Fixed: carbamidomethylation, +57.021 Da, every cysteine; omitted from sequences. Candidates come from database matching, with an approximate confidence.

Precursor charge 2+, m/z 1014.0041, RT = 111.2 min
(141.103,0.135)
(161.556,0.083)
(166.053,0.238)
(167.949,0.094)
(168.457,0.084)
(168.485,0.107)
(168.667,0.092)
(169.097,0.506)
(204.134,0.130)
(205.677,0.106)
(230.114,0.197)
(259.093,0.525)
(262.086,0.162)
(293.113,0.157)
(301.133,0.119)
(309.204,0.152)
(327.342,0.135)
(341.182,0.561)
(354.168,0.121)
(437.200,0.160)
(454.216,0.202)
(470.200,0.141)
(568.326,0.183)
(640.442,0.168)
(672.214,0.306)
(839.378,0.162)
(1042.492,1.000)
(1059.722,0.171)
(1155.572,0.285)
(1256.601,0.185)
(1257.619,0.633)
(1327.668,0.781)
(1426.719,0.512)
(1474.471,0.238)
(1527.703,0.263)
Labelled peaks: 204.134 y2 +GK; 568.326 y5 +HNI; 1042.492 y10; 1155.572 y11 +I; 1256.601 y12 +T; 1327.668 y13 +A; 1426.719 y14 +V; 259.093 b2 +EE; 1257.619 b12; 354.168 b3-H2O; 230.114 internal TQ
Shortlist:
  EEITQVATISANSDHNIGK [confident, 99%]
Modifications: none; Share of listed intensity explained: 50%; From protein: Chaperonin GroEL (groEL, P42383); Location: 141-159; Taxon: Helicobacter pylori

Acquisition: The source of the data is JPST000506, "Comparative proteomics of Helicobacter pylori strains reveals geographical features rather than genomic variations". The sample: organism: Helicobacter pylori. For digestion, trypsin was used.